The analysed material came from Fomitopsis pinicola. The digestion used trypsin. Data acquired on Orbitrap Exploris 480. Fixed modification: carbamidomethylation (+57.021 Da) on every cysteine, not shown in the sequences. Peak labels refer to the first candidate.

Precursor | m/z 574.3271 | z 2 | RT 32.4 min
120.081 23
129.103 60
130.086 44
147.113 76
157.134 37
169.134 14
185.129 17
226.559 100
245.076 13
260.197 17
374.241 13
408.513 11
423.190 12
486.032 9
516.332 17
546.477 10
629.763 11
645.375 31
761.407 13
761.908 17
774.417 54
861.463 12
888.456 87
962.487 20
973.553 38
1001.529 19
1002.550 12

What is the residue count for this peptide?
Its length is 9 residues.

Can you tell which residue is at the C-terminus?
Lysine, written K.

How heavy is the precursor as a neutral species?
By the relation M = (m/z − 1.00728) × 2, M is 1146.640 Da.

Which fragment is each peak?
147.11	y(1)
260.20	y(2)
374.24	y(3)
516.33	b(4)
645.38	b(5)
774.42	b(6)
888.46	b(7)
1001.53	b(8)
129.10	y(1)-H2O
130.09	y(1)-NH3
973.55	y(8)-H2O
120.08	Imm-F

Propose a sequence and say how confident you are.
RVFLEENLK (99%)

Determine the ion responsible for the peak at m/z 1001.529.
m/z 1001.529 represents b(8), namely the first 8 residues (RVFLEENL), charge 1+.

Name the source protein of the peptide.
acetylglutamate kinase (DAEQUDRAFT_732369, A0A165LNR6, Daedalea quercina), residues 158 to 166 (other genes whose proteins hold it: 1).

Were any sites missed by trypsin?
1 (after R1).